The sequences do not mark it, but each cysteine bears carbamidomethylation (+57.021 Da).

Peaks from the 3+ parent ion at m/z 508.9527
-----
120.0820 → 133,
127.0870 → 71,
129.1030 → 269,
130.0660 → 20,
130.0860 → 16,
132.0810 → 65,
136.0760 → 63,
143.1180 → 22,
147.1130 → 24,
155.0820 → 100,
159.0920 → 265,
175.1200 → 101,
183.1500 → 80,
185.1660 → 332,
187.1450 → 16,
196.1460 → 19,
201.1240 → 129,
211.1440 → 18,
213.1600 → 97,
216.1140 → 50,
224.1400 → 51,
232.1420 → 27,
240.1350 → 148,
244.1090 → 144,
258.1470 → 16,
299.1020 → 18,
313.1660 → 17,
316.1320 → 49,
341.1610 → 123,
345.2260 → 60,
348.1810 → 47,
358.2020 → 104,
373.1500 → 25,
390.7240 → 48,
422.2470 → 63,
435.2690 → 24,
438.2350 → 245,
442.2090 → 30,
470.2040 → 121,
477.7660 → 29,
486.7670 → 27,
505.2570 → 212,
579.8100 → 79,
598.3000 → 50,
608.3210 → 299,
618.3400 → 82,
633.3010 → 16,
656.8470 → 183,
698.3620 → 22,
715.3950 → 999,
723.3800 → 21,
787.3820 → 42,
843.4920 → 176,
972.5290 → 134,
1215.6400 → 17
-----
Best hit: LVPGWEKPICIGR
Reliability: almost certain
Could also be: none
PTMs: only the fixed ones
Chemical formula: C70H113N19O17S
Calculated monoisotopic mass: 1523.8283 Da
Precursor error: +5.3 ppm
Intensity explained: 81%
Backbone bonds with an ion: 11 of 12
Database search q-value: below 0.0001
Order not shown by the fragments: L1-V2
Peak labels: y(1) at 175.1200 | y(2) at 232.1420 | y(3) at 345.2260 | y(4) at 505.2570 | y(5) at 618.3400 | y(6) at 715.3950 | y(6)++ at 358.2020 | y(7) at 843.4920 | y(7)++ at 422.2470 | y(8) at 972.5290 | y(8)++ at 486.7670 | y(9)++ at 579.8100 | y(10) at 1215.6400 | y(10)++ at 608.3210 | y(11)++ at 656.8470 | y(11)+++ at 438.2350 | b(2) at 213.1600 | y(6)-NH3 at 698.3620 | y(8)-H2O++ at 477.7660 | a(2) at 185.1660 | PG-CO internal at 127.0870 | PG internal at 155.0820 | PI-CO internal at 183.1500 | PI internal at 211.1440 | GW-CO internal at 216.1140 | EK-H2O internal at 240.1350 | GW internal at 244.1090 | EK internal at 258.1470 | WE internal at 316.1320 | PGW internal at 341.1610 | GWE internal at 373.1500 | PGWE internal at 470.2040 | PGWEK internal at 598.3000 | imm. W at 159.0920

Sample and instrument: Derived from Arabidopsis thaliana. Proteolysis: trypsin. Acquisition was done on Q Exactive.